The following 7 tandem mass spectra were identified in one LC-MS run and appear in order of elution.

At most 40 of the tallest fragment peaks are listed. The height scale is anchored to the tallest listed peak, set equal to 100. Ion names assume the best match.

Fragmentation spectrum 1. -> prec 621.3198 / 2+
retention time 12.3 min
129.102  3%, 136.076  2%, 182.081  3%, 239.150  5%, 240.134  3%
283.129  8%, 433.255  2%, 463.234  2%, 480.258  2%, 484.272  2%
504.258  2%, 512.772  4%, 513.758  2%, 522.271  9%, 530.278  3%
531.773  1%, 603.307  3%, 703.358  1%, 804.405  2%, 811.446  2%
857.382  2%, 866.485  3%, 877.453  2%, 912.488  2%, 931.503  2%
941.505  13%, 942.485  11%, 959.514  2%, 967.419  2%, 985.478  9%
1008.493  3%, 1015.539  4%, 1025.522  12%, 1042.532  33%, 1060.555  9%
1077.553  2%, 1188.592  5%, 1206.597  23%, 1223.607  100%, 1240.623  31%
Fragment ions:
182.081	y1 +Y
283.129	y2 +T
857.382	y7
985.478	y8 +K
959.514	b8
480.258	b8++
1060.555	b9 +T
239.150	b2-H2O
240.134	b2-NH3
811.446	b7-NH3
941.505	b8-H2O
942.485	b8-NH3
522.271	b9-NH3++
136.076	imm. Y
Putative IDs:
- QKKKNSNMTY [0.90]
Elemental formula: C52H88N16O17S | Taxon: Homo sapiens | Measured neutral mass: 1240.625 Da

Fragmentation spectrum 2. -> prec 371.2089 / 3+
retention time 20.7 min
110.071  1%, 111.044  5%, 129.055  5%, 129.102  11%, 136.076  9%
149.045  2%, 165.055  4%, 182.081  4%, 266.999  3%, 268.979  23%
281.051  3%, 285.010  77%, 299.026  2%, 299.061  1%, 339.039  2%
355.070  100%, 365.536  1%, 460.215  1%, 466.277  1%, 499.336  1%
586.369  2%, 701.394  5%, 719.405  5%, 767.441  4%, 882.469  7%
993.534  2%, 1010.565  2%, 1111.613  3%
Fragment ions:
182.081	y1 +Y
767.441	y6
882.469	y7 +D
1010.565	y8 +K
993.534	y8-NH3
365.536	parent-NH3+++
1111.613	parent
136.076	imm. Y
Putative IDs:
- TKDSTRLKY [0.90]
Elemental formula: C48H82N14O16 | Taxon: Homo sapiens | Measured neutral mass: 1110.605 Da

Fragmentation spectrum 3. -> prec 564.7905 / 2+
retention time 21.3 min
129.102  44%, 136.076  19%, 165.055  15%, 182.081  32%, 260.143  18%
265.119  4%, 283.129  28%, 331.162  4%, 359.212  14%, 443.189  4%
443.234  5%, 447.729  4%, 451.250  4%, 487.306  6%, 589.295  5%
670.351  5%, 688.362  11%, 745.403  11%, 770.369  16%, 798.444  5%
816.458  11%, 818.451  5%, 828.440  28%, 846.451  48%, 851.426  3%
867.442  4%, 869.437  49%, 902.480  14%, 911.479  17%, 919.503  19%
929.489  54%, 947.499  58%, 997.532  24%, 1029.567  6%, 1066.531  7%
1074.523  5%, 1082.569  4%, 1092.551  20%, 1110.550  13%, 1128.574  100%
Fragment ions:
182.081	y1 +Y
283.129	y2 +T
770.369	y7
869.437	y8 +V
997.532	y9 +K
260.143	b2 +MK
359.212	b3 +V
487.306	b4 +K
745.403	b7 +GSN
846.451	b8 +T
947.499	b9 +T
265.119	y2-H2O
851.426	y8-H2O
828.440	b8-H2O
929.489	b9-H2O
818.451	a8
919.503	a9
1128.574	parent
136.076	imm. Y
Putative IDs:
- MKVKGSNTTY [0.99]
Elemental formula: C48H81N13O16S | Taxon: Homo sapiens | Measured neutral mass: 1127.566 Da

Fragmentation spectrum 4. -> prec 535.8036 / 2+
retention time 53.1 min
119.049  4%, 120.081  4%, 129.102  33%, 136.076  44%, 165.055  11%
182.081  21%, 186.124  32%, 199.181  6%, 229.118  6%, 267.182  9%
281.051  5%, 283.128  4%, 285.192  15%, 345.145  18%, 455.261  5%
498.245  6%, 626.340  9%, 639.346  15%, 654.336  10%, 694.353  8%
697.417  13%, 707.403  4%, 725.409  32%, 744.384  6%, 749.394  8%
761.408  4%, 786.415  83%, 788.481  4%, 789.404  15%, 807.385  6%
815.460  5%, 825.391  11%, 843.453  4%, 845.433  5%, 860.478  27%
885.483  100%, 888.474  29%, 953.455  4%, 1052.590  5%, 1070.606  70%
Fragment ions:
182.081	y1 +Y
283.128	y2 +T
639.346	y5 +SRI
786.415	y6 +F
885.483	y7 +V
186.124	b2 +GK
285.192	b3 +V
788.481	b7
267.182	b3-H2O
1070.606	parent
120.081	imm. F
136.076	imm. Y
Putative IDs:
- GKVFSRITY [0.99]
Elemental formula: C50H79N13O13 | Taxon: Homo sapiens | Measured neutral mass: 1069.593 Da

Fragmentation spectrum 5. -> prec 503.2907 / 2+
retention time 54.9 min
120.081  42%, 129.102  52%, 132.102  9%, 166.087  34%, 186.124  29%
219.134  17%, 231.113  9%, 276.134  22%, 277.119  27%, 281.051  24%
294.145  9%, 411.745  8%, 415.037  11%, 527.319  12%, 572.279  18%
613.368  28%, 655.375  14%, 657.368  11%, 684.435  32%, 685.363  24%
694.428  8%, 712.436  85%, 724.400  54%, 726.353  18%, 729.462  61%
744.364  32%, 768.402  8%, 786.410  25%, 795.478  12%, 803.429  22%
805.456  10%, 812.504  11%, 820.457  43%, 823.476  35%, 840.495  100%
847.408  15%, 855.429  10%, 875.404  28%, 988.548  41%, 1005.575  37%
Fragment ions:
166.087	y1 +F
294.145	y2 +Q
820.457	y7
186.124	b2 +GK
613.368	b6
712.436	b7 +V
840.495	b8 +Q
276.134	y2-H2O
277.119	y2-NH3
803.429	y7-NH3
694.428	b7-H2O
411.745	b8-H2O++
812.504	a8
1005.575	parent
120.081	imm. F
Putative IDs:
- GKAKLDVQF [0.99]
Elemental formula: C46H76N12O13 | Taxon: Homo sapiens | Measured neutral mass: 1004.567 Da

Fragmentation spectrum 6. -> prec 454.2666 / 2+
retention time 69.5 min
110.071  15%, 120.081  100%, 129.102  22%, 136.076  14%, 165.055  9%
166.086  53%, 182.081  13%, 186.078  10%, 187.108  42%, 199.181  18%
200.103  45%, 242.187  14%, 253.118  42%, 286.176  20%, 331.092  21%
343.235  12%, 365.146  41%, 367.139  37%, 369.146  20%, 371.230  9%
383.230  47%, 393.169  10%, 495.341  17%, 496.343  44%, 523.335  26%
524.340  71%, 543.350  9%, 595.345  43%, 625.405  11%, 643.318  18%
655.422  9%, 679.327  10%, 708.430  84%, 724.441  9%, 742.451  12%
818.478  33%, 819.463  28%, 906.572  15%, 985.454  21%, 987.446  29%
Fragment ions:
166.086	y1 +F
253.118	y2 +S
595.345	y5 +KTL
708.430	y6 +I
200.103	b2 +AQ
742.451	b7
818.478	y7-H2O
819.463	y7-NH3
724.441	b7-H2O
242.187	internal IK
343.235	internal IKT
120.081	imm. F
Putative IDs:
- AQIKTLSF [0.99]
Elemental formula: C42H70N10O12 | Taxon: Homo sapiens | Measured neutral mass: 906.519 Da

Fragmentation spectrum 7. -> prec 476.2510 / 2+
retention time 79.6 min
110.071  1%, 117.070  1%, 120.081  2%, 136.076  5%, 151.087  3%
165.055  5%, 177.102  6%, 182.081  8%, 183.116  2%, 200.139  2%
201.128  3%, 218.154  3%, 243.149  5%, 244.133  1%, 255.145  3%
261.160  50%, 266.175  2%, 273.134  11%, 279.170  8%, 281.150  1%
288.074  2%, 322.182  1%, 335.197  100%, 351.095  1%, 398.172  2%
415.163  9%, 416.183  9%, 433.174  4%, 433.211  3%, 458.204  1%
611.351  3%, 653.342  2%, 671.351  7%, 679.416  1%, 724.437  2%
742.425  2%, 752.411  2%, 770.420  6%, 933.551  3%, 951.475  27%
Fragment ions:
182.081	y1 +Y
281.150	y2 +V
671.351	b6
770.420	b7 +V
653.342	b6-H2O
752.411	b7-H2O
742.425	a7
136.076	imm. Y
Putative IDs:
- GKWEGLVY [0.90]
Elemental formula: C46H66N10O12 | Taxon: Homo sapiens | Measured neutral mass: 950.487 Da

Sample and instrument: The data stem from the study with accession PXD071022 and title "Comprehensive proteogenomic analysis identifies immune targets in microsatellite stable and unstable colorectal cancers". Sample organism: Homo sapiens. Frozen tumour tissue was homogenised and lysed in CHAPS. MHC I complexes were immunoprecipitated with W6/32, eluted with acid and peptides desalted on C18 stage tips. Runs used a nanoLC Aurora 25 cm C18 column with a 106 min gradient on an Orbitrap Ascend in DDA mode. Sample conditions: material: primary tumor tissue (colon); clinical group: colorectal adenocarcinoma; extract: HLA class I peptides (W6/32 immunoprecipitation). No digest: the peptides were measured without adding a protease. Source instrument: Orbitrap Ascend.